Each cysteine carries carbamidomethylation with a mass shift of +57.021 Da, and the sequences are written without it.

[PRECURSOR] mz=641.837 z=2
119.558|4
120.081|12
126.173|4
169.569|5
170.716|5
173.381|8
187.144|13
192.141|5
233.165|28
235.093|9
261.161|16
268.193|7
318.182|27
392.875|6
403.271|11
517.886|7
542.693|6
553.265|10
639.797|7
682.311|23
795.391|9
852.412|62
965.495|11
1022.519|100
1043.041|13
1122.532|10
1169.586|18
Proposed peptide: IFGLGLETW(diox)SK
Est. probability: 85%
Other candidates: -
Matched intensity: 72% | Bond coverage: 7 of 10 | Protein match: Argininosuccinate synthase (argG, A0A0D8FSV4) | Protein positions: 380-390 | Protein's organism: Ferrimicrobium acidiphilum | Order taken from the database: T8-K11
Fragment ions:
120.081 → F immonium
233.165 → a2
261.161 → b2
318.182 → b3
553.265 → y4
682.311 → y5
795.391 → y6
852.412 → y7
965.495 → y8
1022.519 → y9
1169.586 → y10

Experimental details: Species of origin: Ferrimicrobium acidiphilum DSM 19497. The protease here was trypsin. Precursors were fragmented using HCD; instrument: Orbitrap Fusion.